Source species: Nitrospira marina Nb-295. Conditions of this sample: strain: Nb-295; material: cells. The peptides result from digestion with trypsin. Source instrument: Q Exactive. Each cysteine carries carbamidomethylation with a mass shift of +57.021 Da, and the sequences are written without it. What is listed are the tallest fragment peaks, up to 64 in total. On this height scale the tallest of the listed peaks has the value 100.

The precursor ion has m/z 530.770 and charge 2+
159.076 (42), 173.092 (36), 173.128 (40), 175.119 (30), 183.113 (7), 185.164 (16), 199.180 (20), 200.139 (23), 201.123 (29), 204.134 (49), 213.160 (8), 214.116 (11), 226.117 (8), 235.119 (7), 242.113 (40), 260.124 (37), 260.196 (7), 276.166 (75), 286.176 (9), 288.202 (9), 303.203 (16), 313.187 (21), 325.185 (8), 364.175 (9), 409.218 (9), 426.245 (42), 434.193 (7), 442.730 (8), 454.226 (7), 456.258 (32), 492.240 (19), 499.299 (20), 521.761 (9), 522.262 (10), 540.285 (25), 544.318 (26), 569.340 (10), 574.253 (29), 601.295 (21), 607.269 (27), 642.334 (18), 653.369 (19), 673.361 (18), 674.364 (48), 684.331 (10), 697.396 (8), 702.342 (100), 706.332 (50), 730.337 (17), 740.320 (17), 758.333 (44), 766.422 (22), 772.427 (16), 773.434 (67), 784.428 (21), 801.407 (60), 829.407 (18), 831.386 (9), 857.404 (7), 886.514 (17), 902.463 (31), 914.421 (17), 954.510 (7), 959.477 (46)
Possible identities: {"TGTVTFEVGK and a sodium ion in place of a proton (+21.982 Da), position not fixed by the fragments": "probable"}
Marked peaks:
204.134,y2
303.203,y3
454.226,y4
601.295,y5
702.342,y6
801.407,y7
902.463,y8
959.477,y9
159.076,b2
260.124,b3
758.333,b7
857.404,b8
914.421,b9
286.176,y3-NH3
684.331,y6-H2O
442.730,y8-H2O 2+
242.113,b3-H2O
740.320,b7-H2O
730.337,a7
829.407,a8
521.761,parent-H2O 2+
522.262,parent-H2O 2+ M+1